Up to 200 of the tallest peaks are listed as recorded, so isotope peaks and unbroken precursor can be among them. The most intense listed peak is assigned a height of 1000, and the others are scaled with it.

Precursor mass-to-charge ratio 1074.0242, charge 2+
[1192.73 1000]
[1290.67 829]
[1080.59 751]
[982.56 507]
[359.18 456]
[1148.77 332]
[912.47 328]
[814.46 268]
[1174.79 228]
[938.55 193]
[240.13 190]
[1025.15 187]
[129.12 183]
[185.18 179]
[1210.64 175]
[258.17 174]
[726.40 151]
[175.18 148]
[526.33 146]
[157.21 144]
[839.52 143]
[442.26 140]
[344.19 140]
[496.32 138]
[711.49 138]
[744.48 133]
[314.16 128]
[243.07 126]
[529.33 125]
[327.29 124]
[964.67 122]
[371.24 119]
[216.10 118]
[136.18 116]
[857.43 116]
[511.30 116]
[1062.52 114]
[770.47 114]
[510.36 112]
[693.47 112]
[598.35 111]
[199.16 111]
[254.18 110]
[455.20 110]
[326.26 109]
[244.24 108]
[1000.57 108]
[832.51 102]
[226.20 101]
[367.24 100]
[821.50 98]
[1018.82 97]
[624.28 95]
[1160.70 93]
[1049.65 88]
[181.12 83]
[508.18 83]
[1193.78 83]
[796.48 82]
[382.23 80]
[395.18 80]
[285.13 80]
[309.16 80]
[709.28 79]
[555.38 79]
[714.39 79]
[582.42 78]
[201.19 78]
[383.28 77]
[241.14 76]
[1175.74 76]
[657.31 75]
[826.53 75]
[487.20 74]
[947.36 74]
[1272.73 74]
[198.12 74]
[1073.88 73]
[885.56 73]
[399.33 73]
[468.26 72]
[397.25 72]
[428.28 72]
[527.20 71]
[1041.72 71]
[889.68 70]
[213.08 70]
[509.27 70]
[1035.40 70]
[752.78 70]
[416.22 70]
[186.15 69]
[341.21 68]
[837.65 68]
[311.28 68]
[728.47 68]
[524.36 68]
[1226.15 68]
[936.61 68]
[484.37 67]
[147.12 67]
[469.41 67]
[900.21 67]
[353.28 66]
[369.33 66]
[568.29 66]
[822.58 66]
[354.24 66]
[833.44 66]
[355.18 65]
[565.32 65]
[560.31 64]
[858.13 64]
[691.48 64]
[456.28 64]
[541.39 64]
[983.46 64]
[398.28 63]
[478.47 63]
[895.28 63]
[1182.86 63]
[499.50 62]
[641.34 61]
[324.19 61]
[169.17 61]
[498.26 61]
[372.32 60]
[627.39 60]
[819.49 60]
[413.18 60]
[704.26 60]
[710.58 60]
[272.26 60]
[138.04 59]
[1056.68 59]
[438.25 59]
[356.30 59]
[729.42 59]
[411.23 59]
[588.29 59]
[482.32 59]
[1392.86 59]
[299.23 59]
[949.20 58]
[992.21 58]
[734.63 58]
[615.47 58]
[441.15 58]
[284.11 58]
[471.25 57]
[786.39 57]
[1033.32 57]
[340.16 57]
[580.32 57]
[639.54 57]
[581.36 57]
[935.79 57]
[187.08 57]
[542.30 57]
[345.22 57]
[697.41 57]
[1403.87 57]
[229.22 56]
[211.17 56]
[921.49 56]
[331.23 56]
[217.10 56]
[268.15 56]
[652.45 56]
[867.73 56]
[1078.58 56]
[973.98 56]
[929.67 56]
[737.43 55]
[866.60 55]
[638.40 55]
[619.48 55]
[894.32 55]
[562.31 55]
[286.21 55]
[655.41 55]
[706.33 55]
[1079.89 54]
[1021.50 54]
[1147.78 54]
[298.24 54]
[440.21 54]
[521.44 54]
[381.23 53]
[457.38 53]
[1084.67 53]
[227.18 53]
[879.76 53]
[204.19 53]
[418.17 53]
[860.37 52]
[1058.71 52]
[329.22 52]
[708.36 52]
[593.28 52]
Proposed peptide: ALEQSQSLPLPAPTSTS(+79.97)PSR (strong)
PTMs: phosphorylation on S17
Molecular formula: C88H148N25O35P
Calculated mass: 2146.0307 Da
Mass error: +1.5 ppm
Matched intensity: 35%
From protein: Guanine nucleotide exchange factor DBS (MCF2L, O15068)
Residues: 959-978
Species: Homo sapiens
Observed mass: 2146.034 Da
Residues whose order the peaks leave open: A1-L2, S5-Q6, P9-L10, P11-A12, P13-T14, P18-S19
Assigned peaks:
- y1, 175.18
- y3, 359.18
- y4, 526.33
- y5, 627.39
- y6, 714.39
- y8, 912.47
- y10, 1080.59
- y12, 1290.67
- b2, 185.18
- b3, 314.16
- b4, 442.26
- b6, 657.31
- b7, 744.48
- b8, 857.43
- y3-H2O, 341.21
- y4-H3PO4, 428.28
- y8-H3PO4, 814.46
- y9-H3PO4, 885.56
- y10-H3PO4, 982.56
- y10-H2O, 1062.52
- y12-H3PO4, 1192.73
- y14-H3PO4, 1392.86
- b5-H2O, 511.30
- b7-H2O, 726.40
- b8-H2O, 839.52
- b9-H2O, 936.61
- b10-H2O, 1049.65
- a2 or y1-H2O, 157.21
- b5 or y5-H3PO4, 529.33
- prec-H3PO4(2+), 1025.15
- y12-H3PO4+i, 1193.78

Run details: The specimen is from Homo sapiens. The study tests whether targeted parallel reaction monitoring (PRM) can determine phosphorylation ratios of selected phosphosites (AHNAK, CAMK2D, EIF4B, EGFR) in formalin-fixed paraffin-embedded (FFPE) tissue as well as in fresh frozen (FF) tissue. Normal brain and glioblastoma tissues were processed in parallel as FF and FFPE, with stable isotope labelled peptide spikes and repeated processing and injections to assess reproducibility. Experimental condition: material: formalin-fixed paraffin-embedded brain tissue; clinical group: glioblastoma multiforme. Note that the instrument was Orbitrap Fusion Lumos. Fragments were measured at unit resolution, so match them within 0.5 m/z.